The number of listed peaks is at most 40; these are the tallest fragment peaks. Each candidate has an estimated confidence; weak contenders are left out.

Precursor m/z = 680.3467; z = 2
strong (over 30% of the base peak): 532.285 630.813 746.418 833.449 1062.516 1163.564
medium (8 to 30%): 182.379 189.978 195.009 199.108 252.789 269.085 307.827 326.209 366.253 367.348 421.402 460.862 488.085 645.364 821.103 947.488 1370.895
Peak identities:
  532.29 y5
  645.36 y6 +L
  746.42 y7 +T
  833.45 y8 +S
  947.49 y9 +N
  1062.52 y10 +D
  1163.56 y11 +T
  630.81 y12(2+) +P
  199.11 int. PT
Assignment: VPTDNSTLGQTAR
Confidence: 99%
Mods: none
Theoretical neutral mass: 1358.6790 Da
Explained intensity: 64%
Cleavages seen: 8 of 12
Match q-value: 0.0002
Protein match: Glutamate synthase [NADPH] large chain (gltB, Q8KFC6)

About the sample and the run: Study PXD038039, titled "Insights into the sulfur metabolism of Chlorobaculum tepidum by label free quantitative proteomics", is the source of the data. The biological material was derived from Chlorobaculum tepidum TLS. The sample: material: extracellular sulfur globules; time: 20 hours post incubation. The peptides come from proteins digested with trypsin. Fragmentation: HCD.